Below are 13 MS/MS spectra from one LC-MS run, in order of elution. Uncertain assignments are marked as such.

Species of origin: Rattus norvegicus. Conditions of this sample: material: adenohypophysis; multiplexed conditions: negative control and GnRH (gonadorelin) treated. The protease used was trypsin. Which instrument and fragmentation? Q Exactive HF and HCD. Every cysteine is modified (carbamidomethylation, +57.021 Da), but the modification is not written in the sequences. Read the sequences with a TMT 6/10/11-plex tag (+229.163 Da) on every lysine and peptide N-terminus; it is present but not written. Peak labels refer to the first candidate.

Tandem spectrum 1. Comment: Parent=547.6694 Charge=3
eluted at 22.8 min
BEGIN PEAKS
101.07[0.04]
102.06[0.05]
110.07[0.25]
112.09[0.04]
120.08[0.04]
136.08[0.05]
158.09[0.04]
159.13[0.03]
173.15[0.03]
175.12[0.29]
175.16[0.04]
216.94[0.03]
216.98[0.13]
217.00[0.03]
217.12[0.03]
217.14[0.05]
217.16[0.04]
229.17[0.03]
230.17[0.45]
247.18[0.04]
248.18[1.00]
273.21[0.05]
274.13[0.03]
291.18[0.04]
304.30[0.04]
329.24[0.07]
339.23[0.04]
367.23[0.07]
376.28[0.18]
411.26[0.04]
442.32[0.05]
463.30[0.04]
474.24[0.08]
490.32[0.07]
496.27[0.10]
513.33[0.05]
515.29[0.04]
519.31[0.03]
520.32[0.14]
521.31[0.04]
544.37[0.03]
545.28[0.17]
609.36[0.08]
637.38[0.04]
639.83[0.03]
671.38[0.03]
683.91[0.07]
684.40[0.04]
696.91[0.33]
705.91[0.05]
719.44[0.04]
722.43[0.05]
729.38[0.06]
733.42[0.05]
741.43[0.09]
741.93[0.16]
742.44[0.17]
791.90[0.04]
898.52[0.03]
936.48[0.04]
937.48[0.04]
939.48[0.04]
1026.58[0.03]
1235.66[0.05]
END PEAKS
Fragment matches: y1+ +R = 175.12 | y8++ = 637.38 | b1+ +H = 367.23 | b2+ +E = 496.27 | b3+ +L = 609.36 | b8++ = 733.42 | y1-NH3+ = 158.09 | a1+ = 339.23 | immonium Q = 101.07 | immonium E = 102.06 | immonium H = 110.07 | immonium R-NH3 = 112.09 | tag ion = 230.17
Suggested sequence: HELQKTRNR with an M+1 precursor, moderate, 80%

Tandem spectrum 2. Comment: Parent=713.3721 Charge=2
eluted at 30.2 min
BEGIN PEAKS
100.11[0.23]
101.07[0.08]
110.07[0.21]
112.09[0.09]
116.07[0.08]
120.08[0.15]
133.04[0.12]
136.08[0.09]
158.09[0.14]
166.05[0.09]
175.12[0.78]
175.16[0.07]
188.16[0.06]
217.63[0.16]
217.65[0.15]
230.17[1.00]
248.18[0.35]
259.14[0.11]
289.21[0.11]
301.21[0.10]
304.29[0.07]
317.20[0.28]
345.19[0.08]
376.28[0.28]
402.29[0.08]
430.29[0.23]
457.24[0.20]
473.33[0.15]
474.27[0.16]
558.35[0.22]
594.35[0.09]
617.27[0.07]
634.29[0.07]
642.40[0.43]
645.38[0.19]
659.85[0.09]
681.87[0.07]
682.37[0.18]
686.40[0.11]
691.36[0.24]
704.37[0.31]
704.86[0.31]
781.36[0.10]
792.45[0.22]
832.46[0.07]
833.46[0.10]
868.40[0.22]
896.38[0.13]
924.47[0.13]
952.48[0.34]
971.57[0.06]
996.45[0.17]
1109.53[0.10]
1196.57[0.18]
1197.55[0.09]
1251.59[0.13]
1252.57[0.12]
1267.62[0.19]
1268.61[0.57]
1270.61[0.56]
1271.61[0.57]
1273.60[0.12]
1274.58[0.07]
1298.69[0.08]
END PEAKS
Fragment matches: y1+ +R = 175.12 | y4+ +PTT = 474.27 | y5+ +C = 634.29 | y6+ +F = 781.36 | y7+ +S = 868.40 | y8+ +Q = 996.45 | y9+ +L = 1109.53 | b1+ +S = 317.20 | b2+ +L = 430.29 | b3+ +Q = 558.35 | b4+ +S = 645.38 | b5+ +F = 792.45 | b6+ +C = 952.48 | y1-NH3+ = 158.09 | y2-NH3+ = 259.14 | y4-NH3+ = 457.24 | y5-NH3+ = 617.27 | a1+ = 289.21 | a2+ = 402.29 | precursor-H2O++ = 704.37 | precursor-NH3++ = 704.86 | immonium Q = 101.07 | immonium R-NH3 = 112.09 | immonium F = 120.08 | immonium C(cam) = 133.04 | tag ion = 230.17
Suggested sequence: SLQSFCPTTR, very strong, 99%

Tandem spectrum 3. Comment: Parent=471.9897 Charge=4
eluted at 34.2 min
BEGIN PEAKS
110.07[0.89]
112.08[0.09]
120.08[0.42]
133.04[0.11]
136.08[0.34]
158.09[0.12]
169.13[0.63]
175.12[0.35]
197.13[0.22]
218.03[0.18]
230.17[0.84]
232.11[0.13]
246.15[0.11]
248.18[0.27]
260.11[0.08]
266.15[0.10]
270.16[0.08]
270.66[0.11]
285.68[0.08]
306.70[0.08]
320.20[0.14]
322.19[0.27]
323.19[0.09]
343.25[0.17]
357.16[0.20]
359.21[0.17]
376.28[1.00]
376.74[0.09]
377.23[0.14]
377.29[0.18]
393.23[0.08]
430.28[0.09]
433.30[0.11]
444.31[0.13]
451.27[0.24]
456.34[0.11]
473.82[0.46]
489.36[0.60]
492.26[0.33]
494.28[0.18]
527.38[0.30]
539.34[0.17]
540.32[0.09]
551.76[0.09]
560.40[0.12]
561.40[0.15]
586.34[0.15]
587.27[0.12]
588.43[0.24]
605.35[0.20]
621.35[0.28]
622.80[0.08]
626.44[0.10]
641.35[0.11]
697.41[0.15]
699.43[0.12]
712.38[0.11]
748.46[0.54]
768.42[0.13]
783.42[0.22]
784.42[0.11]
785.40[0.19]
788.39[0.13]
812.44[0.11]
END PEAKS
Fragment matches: y1+ +K = 376.28 | y2+ +Y = 539.34 | y4+ +GT = 697.41 | y7++ +HMD[Cation:Na] = 551.76 | y9++ +AA = 622.80 | b1+ +Y = 393.23 | b2+ +T = 494.28 | b3+ +F = 641.35 | b4+ +A = 712.38 | b5+ +A = 783.42 | immonium H = 110.07 | immonium F = 120.08 | immonium Y = 136.08 | tag ion = 230.17
Suggested sequence: YTFAAHMDGTYK with a sodium ion in place of a proton (+21.982 Da) (unlocalised), strong, 90%

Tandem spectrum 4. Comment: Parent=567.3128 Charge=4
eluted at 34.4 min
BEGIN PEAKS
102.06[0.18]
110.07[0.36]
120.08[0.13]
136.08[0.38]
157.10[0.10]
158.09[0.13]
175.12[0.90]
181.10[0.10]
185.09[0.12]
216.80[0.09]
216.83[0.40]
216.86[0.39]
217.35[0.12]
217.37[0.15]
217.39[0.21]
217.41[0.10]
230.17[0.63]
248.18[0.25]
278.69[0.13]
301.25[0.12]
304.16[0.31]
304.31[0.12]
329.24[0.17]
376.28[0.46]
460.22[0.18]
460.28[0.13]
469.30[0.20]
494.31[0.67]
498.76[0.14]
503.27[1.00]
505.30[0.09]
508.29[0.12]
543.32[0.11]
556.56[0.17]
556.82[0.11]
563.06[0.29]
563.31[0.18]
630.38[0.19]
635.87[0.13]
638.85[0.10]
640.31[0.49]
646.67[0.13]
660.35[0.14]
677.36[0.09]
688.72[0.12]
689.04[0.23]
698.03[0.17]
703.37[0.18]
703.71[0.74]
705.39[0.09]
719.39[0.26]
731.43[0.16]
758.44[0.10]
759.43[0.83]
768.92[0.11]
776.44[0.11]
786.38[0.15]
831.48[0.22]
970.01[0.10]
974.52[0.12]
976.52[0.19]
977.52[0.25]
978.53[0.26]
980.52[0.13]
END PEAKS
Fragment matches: y1+ +R = 175.12 | y5+ = 543.32 | y7++ +SK = 494.31 | y12+++ = 503.27 | y16+++ = 646.67 | b1+ +V = 329.24 | b2+ +M = 460.28 | b4+ +LG = 630.38 | b5+ +E = 759.43 | b7+ +TN = 974.52 | y1-NH3+ = 158.09 | a1+ = 301.25 | precursor-NH3++++ = 563.06 | immonium E = 102.06 | tag ion = 230.17 | precursor-NH3++++ isotope = 563.31
Suggested sequence: VMLGETNPADSKPGTIR with a sodium ion in place of a proton (+21.982 Da) (unlocalised), strong, 90%

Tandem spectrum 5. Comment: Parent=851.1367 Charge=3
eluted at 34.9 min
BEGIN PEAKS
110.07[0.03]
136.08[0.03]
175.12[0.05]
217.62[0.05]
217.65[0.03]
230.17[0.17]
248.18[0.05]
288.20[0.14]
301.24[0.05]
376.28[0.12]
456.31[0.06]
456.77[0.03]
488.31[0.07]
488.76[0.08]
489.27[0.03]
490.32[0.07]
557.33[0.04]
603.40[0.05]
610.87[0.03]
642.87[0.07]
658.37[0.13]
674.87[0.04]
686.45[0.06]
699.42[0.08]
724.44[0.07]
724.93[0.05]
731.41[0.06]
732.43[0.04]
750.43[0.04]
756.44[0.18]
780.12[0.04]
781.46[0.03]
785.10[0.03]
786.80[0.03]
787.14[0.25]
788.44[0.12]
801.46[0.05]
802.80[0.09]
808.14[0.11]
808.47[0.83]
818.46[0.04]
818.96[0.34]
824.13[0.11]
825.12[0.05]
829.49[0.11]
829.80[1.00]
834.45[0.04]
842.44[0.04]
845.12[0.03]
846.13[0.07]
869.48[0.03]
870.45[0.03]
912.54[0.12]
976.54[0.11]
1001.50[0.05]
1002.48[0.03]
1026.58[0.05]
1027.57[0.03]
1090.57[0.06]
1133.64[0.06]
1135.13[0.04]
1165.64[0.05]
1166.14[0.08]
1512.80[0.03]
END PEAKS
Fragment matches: y1+ +K = 376.28 | y2+ +N = 490.32 | y3+ +L = 603.40 | y4+ +M[Oxidation] = 750.43 | y6+ +PE = 976.54 | y6++ = 488.76 | y7+ +N = 1090.57 | b2+ +MQ = 489.27 | b7++ = 674.87 | b8++ +I = 731.41 | b9++ +N = 788.44 | y4-H2O+ = 732.43 | y6-CH4SO+ = 912.54 | y6-CH4SO++ = 456.77 | y7-CH4SO+ = 1026.58 | precursor-CH4SO+++ = 829.80 | precursor-H2O+++ = 845.12 | tag ion = 230.17
Suggested sequence: MQLKPM[Dioxidation]EINPEM[Oxidation]LNK, very weak, 30% or M[Dioxidation]QLKPMEINPEM[Oxidation]LNK, very weak, 10%
The peaks do not settle the modification site.

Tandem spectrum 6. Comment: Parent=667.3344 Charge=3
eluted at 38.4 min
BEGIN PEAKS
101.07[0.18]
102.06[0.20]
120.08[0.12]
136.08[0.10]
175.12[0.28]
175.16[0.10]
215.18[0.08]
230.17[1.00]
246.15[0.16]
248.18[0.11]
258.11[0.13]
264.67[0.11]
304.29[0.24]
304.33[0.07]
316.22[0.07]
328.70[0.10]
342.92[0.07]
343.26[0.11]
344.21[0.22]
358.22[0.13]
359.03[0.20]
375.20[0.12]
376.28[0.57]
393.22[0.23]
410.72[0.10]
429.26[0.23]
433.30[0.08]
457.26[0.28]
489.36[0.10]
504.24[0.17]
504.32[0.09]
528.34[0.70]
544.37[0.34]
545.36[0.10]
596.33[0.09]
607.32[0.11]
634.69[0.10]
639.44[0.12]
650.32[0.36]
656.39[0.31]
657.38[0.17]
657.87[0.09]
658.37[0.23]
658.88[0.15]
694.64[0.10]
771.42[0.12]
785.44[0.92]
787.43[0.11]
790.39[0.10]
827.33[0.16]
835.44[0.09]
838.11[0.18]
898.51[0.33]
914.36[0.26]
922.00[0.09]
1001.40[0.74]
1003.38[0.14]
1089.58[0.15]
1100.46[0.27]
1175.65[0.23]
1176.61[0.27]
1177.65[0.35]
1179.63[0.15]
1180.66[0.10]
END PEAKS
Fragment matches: y1+ +R = 175.12 | y2+ +A = 246.15 | y3+ +E = 375.20 | y4+ +E = 504.24 | y6+ +CY = 827.33 | y7+ +S = 914.36 | y8+ +S = 1001.40 | y9+ +V = 1100.46 | b1+ +Q = 358.22 | b2+ +A = 429.26 | b3+ +V = 528.34 | b4+ +Q = 656.39 | b5+ +E = 785.44 | b6+ +L = 898.51 | immonium Q = 101.07 | immonium E = 102.06 | immonium Y = 136.08 | tag ion = 230.17
Suggested sequence: QAVQELVSSCYEEAR with an M+2 precursor, very strong, 99%

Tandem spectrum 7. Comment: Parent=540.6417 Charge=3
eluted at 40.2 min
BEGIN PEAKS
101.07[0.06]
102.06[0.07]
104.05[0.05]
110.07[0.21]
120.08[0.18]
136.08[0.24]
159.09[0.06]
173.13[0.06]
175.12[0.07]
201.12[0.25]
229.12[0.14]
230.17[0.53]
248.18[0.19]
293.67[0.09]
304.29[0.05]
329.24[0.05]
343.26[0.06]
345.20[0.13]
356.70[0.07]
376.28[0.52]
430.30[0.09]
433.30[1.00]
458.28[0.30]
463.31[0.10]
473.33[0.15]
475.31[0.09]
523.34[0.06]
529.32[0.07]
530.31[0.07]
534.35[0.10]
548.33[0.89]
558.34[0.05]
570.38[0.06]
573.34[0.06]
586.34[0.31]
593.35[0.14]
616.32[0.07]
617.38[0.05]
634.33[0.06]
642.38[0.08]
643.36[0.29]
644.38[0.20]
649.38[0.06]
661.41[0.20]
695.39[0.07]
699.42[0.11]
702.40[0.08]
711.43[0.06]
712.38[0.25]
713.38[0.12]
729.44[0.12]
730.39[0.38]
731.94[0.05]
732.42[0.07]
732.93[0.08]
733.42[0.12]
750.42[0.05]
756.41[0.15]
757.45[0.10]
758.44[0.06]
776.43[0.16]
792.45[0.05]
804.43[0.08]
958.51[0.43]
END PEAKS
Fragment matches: y1+ +K = 376.28 | y2+ +G = 433.30 | y3+ +D = 548.33 | y4+ +L = 661.41 | y5+ +D = 776.43 | b1+ +D = 345.20 | b2+ +L = 458.28 | b3+ +Q = 586.34 | b4+ +G = 643.36 | b5+ +S = 730.39 | b7+ +LD = 958.51 | y3-H2O+ = 530.31 | b5-H2O+ = 712.38 | a3+ = 558.34 | a5+ = 702.40 | internal SL-CO = 173.13 | internal SL = 201.12 | internal LD = 229.12 | immonium Q = 101.07 | tag ion = 230.17
Suggested sequence: DLQGSLDLDGK with an M+1 precursor, very strong, 99%

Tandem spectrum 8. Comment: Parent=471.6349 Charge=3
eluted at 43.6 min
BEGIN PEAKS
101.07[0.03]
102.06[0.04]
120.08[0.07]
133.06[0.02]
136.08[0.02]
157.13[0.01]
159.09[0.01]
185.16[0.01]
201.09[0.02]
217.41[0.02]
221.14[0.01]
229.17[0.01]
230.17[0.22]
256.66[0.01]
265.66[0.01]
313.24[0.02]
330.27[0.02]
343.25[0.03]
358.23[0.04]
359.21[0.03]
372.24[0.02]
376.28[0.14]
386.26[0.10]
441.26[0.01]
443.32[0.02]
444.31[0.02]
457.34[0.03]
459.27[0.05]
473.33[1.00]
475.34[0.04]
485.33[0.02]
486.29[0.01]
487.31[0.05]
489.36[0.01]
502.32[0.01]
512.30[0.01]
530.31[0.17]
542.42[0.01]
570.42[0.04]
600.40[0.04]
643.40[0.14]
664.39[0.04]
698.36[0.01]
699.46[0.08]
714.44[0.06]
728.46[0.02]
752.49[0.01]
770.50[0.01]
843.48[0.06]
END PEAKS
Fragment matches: none
Suggested sequence: no reliable match

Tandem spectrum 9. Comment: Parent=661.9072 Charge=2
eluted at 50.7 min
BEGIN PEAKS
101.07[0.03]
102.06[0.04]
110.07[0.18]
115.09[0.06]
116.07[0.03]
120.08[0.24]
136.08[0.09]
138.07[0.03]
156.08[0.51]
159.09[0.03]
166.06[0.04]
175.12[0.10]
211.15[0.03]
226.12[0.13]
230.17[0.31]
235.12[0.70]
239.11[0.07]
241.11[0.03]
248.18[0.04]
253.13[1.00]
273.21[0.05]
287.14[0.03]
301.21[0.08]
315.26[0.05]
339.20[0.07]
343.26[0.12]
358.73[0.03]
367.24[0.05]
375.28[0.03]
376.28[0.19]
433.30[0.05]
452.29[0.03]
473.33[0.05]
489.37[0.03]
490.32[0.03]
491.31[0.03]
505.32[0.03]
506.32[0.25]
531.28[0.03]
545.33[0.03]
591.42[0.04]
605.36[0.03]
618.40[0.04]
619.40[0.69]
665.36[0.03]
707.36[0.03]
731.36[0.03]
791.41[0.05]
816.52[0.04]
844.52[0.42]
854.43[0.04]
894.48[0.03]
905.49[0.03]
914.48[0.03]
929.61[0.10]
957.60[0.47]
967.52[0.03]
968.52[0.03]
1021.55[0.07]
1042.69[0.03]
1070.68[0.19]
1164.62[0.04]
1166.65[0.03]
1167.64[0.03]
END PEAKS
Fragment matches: y1+ +H = 156.08 | y2+ +P = 253.13 | b1+ +L = 343.26 | b2+ +Y = 506.32 | b3+ +L = 619.40 | b5+ +PQ = 844.52 | b6+ +L = 957.60 | b7+ +I = 1070.68 | y1-H2O+ = 138.07 | y2-H2O+ = 235.12 | a1+ = 315.26 | a5+ = 816.52 | a6+ = 929.61 | a7+ = 1042.69 | internal LP = 211.15 | internal PQ = 226.12 | internal LPQ = 339.20 | internal LPQL = 452.29 | immonium Q = 101.07 | immonium H = 110.07 | immonium Y = 136.08 | tag ion = 230.17
Suggested sequence: LYLPQLIPH, very strong, 99%

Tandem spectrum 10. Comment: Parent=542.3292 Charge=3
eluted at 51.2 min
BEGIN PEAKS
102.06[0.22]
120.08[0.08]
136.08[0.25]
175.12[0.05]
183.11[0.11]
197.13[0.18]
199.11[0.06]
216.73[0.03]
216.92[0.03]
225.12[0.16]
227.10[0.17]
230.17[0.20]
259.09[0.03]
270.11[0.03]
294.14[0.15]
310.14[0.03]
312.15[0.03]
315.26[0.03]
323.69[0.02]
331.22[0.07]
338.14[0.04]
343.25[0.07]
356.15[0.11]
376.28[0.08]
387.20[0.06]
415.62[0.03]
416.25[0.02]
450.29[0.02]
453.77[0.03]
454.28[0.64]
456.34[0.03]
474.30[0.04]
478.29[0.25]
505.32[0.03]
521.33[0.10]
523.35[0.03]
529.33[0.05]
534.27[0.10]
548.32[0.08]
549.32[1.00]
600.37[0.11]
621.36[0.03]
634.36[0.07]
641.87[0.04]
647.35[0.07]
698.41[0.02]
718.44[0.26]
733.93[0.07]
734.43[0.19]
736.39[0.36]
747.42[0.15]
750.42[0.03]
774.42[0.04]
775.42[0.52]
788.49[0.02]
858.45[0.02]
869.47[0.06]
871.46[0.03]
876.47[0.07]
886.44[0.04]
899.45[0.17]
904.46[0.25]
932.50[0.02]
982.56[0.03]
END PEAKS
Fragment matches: none
Suggested sequence: not identified

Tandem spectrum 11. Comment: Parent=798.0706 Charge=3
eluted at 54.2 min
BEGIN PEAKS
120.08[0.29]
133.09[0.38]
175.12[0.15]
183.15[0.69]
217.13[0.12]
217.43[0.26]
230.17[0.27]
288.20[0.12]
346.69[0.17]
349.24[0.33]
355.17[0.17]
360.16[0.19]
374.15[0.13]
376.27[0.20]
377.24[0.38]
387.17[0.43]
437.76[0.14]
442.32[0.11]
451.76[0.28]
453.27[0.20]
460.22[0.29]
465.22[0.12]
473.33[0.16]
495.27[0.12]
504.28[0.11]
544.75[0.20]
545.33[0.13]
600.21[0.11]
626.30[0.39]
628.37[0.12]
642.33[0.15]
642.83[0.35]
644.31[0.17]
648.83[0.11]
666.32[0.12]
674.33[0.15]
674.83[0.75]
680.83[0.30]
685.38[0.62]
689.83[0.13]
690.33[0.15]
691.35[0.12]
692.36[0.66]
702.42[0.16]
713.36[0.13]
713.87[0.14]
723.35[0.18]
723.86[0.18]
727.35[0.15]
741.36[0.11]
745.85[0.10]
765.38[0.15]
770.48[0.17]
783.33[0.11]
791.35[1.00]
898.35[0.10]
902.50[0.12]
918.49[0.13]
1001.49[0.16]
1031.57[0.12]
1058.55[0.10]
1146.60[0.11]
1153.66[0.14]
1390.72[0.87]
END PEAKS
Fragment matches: y1+ +R = 175.12 | y2+ +I = 288.20 | y4+ +SE = 504.28 | y6+ +VV = 702.42 | y8+ +TD = 918.49 | y9+ +L = 1031.57 | y10+ +D = 1146.60 | y12+ +PF = 1390.72 | b2+ +DD = 460.22 | b4+ +PS = 644.31 | b5+ +M[Oxidation] = 791.35 | b7+ +PL = 1001.49 | y6-NH3+ = 685.38 | b4-H2O+ = 626.30 | b5-CH4SO+ = 727.35 | internal PFD = 360.16 | immonium F = 120.08 | tag ion = 230.17
Suggested sequence: DDPSM[Oxidation]PLPFDLTDVVSEIR with an M+1 precursor, very strong, 99%

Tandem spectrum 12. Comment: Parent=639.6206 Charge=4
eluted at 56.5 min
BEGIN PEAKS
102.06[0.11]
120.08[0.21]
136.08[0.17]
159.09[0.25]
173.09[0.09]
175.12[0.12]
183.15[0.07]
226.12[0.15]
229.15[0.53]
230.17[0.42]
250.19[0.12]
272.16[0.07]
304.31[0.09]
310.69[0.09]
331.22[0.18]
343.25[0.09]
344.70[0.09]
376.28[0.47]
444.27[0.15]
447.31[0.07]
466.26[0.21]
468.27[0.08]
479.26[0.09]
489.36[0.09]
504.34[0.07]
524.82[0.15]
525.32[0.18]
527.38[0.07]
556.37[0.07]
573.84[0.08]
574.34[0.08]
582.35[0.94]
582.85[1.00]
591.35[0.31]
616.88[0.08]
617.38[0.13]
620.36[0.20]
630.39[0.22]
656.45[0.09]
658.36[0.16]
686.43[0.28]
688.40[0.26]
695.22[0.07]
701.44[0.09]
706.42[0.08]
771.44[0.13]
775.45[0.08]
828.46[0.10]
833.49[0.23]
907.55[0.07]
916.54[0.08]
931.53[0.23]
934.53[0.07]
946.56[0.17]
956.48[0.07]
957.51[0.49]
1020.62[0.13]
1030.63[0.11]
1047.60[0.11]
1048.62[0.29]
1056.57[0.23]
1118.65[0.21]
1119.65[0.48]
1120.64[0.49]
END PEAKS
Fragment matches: y1+ +K = 376.28 | y2+ +Q = 504.34 | y3+ +W[Oxidation] = 706.42 | y5+ +PQ = 931.53 | y5++ = 466.26 | b4+ = 658.36 | b5+ +L = 771.44 | b6+ +G = 828.46 | b7+ +E = 957.51 | b8+ +V = 1056.57 | y3-H2O+ = 688.40 | b3-H2O+ = 525.32 | a1+ = 331.22 | internal TAV = 272.16 | immonium E = 102.06 | immonium W = 159.09 | tag ion = 230.17
Suggested sequence: EIADLGEVLATAVIPQW[Oxidation]QK, moderate, 70%

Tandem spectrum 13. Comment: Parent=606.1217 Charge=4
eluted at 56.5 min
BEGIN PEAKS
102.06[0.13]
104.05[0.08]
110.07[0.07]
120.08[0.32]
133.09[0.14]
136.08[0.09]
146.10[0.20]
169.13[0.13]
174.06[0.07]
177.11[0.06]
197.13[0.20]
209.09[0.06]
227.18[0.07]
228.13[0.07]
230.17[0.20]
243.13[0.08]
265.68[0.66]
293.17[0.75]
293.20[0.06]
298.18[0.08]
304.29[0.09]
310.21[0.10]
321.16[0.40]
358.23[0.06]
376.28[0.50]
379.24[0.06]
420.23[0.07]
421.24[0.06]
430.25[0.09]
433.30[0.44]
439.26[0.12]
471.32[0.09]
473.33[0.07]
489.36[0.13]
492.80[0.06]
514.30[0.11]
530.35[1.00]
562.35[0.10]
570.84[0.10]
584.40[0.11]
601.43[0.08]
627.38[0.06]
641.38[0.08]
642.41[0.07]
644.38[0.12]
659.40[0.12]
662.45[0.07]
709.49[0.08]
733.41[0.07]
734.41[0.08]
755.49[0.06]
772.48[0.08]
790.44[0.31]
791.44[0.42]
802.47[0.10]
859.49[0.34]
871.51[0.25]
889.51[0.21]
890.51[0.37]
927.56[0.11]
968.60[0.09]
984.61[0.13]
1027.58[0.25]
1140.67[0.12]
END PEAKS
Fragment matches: y1+ +K = 376.28 | y2+ +G = 433.30 | y3+ +P = 530.35 | y3++ = 265.68 | y4+ +E = 659.40 | y5+ +L = 772.48 | y7+ +PV = 968.60 | b1+ +Q = 358.23 | b2+ +L = 471.32 | b3+ +L = 584.40 | b4+ +W[Dioxidation] = 802.47 | b5+ +G = 859.49 | b7+ +PA = 1027.58 | b8+ +L = 1140.67 | y4-H2O+ = 641.38 | internal VTP = 298.18 | internal PVL = 310.21 | internal PVLE = 439.26 | immonium E = 102.06 | tag ion = 230.17
Suggested sequence: QLLW[Dioxidation]GPALLVTPVLEPGK, strong, 90%